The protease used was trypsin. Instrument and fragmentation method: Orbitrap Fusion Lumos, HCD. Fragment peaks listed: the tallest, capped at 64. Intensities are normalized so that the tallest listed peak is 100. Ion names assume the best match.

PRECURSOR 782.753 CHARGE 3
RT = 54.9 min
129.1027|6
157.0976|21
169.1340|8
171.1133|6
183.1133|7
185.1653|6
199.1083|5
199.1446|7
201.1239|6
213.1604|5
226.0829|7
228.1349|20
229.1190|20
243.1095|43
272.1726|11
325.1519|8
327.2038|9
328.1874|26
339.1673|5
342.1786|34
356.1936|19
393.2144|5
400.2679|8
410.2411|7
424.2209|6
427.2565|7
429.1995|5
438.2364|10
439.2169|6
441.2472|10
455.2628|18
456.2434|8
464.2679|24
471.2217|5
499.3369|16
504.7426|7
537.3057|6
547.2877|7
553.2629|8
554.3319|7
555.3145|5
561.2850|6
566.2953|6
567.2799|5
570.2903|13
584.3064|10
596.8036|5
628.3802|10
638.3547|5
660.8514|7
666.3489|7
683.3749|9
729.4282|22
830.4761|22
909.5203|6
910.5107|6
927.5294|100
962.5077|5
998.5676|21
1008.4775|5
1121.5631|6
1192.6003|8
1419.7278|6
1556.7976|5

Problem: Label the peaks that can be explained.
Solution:
| m/z | ion |
|---|---|
| 272.1726 | y2 |
| 400.2679 | y3 |
| 499.3369 | y4 |
| 628.3802 | y5 |
| 729.4282 | y6 |
| 830.4761 | y7 |
| 927.5294 | y8 |
| 464.2679 | y8 2+ |
| 998.5676 | y9 |
| 1556.7976 | y15 |
| 157.0976 | b2 |
| 228.1349 | b3 |
| 962.5077 | b10 |
| 1419.7278 | b15 |
| 909.5203 | y8-H2O |
| 910.5107 | y8-NH3 |
| 455.2628 | y8-H2O 2+ |
| 129.1027 | a2 |
| 171.1133 | internal-GL |
| 183.1133 | internal-VT-H2O |
| 199.1083 | internal-PT |
| 201.1239 | internal-VT |
| 229.1190 | internal-EV |
| 429.1995 | internal-PTTE |

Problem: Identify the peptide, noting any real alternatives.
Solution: VGAPVTHKGDESGLAPTTEVKPR (0.99)